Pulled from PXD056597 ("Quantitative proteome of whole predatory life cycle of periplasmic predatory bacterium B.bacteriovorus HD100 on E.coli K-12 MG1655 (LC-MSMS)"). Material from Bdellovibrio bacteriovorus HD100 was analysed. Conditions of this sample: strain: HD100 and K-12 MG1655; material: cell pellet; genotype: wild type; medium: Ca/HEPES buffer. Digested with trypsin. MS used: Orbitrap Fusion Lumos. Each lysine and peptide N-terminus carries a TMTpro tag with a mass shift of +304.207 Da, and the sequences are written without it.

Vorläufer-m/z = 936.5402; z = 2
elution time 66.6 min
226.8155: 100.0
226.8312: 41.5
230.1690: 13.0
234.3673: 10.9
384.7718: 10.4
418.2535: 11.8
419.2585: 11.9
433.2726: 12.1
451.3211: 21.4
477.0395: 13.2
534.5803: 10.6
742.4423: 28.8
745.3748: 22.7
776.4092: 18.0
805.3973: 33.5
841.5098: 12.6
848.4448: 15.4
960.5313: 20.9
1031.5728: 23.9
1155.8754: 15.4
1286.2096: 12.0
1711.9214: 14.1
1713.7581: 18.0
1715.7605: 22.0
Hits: {"QVDEALAVYQK": 0.99}
Modified residues: only the fixed ones; Theoretical neutral mass: 1871.0650 Da; Precursor mass error: +0.5 ppm; Matched intensity: 27%; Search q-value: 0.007; From protein: Uncharacterized protein (Bd2792, Q6MJI5); Position in protein: 115-125; Organism: Bdellovibrio bacteriovorus; Residues the ladder does not order: V2-E4, A5-L6, Y9-Q10
Peaks accounted for:
451.3211: y(1) +K
742.4423: y(3) +YQ
841.5098: y(4) +V
433.2726: b(1) +Q
776.4092: b(4) +VDE
960.5313: b(6) +AL
1031.5728: b(7) +A